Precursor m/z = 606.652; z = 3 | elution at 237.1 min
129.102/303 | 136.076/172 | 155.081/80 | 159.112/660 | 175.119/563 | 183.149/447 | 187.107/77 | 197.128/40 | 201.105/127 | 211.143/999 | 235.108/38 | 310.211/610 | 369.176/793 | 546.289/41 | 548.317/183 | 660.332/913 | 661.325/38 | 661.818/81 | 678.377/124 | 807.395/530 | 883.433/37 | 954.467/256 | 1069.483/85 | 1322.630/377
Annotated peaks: 155.081 is int PG; 159.112 is a2; 175.119 is y1; 183.149 is int PL-CO; 187.107 is b2; 197.128 is int VP; 211.143 is int PL; 310.211 is int VPL; 369.176 is int PGVD; 546.289 is y4; 660.332 is y5; 661.818 is y11++; 807.395 is y6; 954.467 is y7; 1069.483 is y8; 1322.630 is y11
Ranking:
  SVPLVPGVDFFNELER	99%
Modifications: none; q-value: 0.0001; From protein: Aminotransferase (alaC, Q88PN2); Organism: Pseudomonas putida

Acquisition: The analysed material came from Pseudomonas putida KT2440. Sample conditions: strain: PaW85 (KT2440 isogenic); material: whole cells; genotype: rluA deletion; medium: M9 glucose + casamino acids; time: mid-log phase. Digestion was done with trypsin. Which instrument? LTQ Orbitrap XL.